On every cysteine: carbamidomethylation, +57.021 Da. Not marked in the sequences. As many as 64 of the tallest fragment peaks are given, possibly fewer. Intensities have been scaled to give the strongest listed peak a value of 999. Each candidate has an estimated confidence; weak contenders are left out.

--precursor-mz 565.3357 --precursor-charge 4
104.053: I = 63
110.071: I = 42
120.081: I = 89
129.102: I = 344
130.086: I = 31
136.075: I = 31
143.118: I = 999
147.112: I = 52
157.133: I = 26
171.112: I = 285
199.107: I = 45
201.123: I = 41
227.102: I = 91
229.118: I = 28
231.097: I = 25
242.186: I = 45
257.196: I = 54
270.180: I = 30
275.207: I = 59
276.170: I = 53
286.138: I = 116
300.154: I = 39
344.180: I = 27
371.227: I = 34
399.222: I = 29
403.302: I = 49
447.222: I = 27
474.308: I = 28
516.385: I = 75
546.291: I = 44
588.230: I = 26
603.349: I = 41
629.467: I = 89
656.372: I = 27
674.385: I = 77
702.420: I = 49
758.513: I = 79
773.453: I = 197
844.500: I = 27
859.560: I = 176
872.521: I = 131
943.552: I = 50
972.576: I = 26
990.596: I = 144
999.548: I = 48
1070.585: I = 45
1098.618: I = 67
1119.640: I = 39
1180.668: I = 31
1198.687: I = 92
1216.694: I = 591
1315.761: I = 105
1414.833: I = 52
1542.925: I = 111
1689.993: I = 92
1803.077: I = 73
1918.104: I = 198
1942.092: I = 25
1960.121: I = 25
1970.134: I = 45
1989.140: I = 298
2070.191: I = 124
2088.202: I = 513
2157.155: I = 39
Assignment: GIVADLFKVVPEMTEILKKK
ID confidence: 99%
Precursor error: +0.8 ppm | Matched intensity: 84% | Protein: Electron transfer flavoprotein subunit alpha, mitochondrial (Etfa, Q99LC5) | Residues the ladder does not order: G1-I2
Peaks accounted for:
147.112: y1
275.207: y2
403.302: y3
516.385: y4
629.467: y5
758.513: y6
859.560: y7
990.596: y8
1119.640: y9
1216.694: y10
1315.761: y11
1414.833: y12
1542.925: y13
1689.993: y14
1803.077: y15
1918.104: y16
1989.140: y17
2088.202: y18
171.112: b2
270.180: b3
943.552: b9
129.102: y1-H2O
130.086: y1-NH3
257.196: y2-H2O
1198.687: y10-H2O
2070.191: y18-H2O
143.118: a2
242.186: a3
199.107: int. PE-CO
201.123: int. DL-CO
227.102: int. PE
229.118: int. DL
231.097: int. TE
276.170: int. FK
286.138: int. VAD
300.154: int. ADL
344.180: int. TEI
399.222: int. IVAD
447.222: int. ADLF
474.308: int. FKVV
588.230: int. PEMTE
104.053: Imm-M
120.081: Imm-F

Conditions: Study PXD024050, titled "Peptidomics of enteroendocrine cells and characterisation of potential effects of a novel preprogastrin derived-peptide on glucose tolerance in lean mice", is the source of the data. In terms of species, the sample is from Mus musculus. Keep in mind that nobody digested this sample with a protease before measuring it. Acquisition was done on Q Exactive.